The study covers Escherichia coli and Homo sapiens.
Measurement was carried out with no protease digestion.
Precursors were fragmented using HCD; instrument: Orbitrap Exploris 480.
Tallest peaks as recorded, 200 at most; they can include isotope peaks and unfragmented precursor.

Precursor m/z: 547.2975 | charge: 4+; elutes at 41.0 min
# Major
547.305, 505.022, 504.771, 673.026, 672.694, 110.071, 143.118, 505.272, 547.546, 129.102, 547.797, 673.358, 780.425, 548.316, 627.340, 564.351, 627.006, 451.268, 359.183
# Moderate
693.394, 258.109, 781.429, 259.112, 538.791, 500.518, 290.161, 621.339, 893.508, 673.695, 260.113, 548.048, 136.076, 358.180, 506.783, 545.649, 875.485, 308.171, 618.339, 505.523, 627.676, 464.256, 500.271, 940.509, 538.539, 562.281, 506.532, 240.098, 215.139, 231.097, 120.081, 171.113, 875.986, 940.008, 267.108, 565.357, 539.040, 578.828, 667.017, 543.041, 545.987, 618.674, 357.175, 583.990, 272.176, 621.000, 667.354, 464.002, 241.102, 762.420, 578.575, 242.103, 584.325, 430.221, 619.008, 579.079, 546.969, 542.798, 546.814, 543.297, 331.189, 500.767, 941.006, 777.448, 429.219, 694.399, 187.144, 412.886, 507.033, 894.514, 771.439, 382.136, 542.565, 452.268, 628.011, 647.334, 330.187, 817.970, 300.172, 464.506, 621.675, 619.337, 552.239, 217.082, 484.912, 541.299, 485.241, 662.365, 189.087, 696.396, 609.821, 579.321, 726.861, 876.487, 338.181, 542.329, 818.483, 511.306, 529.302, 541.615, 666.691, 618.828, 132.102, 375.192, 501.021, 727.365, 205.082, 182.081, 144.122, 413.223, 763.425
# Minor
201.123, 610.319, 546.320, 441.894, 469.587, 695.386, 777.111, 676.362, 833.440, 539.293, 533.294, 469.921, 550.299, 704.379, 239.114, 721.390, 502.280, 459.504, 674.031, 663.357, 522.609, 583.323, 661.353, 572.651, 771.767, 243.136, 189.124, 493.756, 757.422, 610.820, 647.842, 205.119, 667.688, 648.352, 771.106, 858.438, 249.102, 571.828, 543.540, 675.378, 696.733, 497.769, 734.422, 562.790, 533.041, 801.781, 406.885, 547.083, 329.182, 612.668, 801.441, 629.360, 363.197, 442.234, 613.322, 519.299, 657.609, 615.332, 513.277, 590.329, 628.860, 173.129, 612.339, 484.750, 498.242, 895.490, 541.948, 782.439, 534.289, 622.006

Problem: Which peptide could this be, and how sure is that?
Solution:
1. GIHEDSQNRKKLSELLRY 0.99

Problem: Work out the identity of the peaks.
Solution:
  182.081 y1
  338.181 y2
  451.268 y3
  564.351 y4
  693.394 y5
  780.425 y6
  893.508 y7
  511.306 y8²⁺
  817.970 y13²⁺
  545.649 y13³⁺
  875.485 y14²⁺
  583.990 y14³⁺
  940.008 y15²⁺
  627.006 y15³⁺
  672.694 y16³⁺
  504.771 y16⁴⁺
  533.041 y17⁴⁺
  171.113 b2
  308.171 b3
  552.239 b5
  647.334 b11²⁺
  469.587 b12³⁺
  541.615 b14³⁺
  675.378 y5-H2O
  676.362 y5-NH3
  762.420 y6-H2O
  290.161 b3-H2O
  143.118 a2
  542.798 p-H2O⁴⁺
  543.041 p-NH3⁴⁺
  173.129 internal-LS-CO
  189.087 internal-SE-CO
  201.123 internal-LS
  215.139 internal-EL-CO
  217.082 internal-SE
  239.114 internal-HE-CO
  243.136 internal-EL
  267.108 internal-HE
  382.136 internal-HED
  110.071 H immonium
  136.076 Y immonium
  144.122 a2 iso1
  452.268 y3 iso1
  469.921 b12³⁺ iso1
  505.022 y16⁴⁺ iso1
  505.272 y16⁴⁺ iso2
  505.523 y16⁴⁺ iso3
  533.294 y17⁴⁺ iso1
  541.948 b14³⁺ iso1
  543.297 p-NH3⁴⁺ iso1
  545.987 y13³⁺ iso1
  546.320 y13³⁺ iso2
  565.357 y4 iso1
  584.325 y14³⁺ iso1
  627.340 y15³⁺ iso1
  627.676 y15³⁺ iso2
  628.011 y15³⁺ iso3
  673.026 y16³⁺ iso1
  673.358 y16³⁺ iso2
  673.695 y16³⁺ iso3
  694.399 y5 iso1
  763.425 y6-H2O iso1
  781.429 y6 iso1
  782.439 y6 iso2
  875.986 y14²⁺ iso1
  876.487 y14²⁺ iso2
  894.514 y7 iso1
  940.509 y15²⁺ iso1
  941.006 y15²⁺ iso2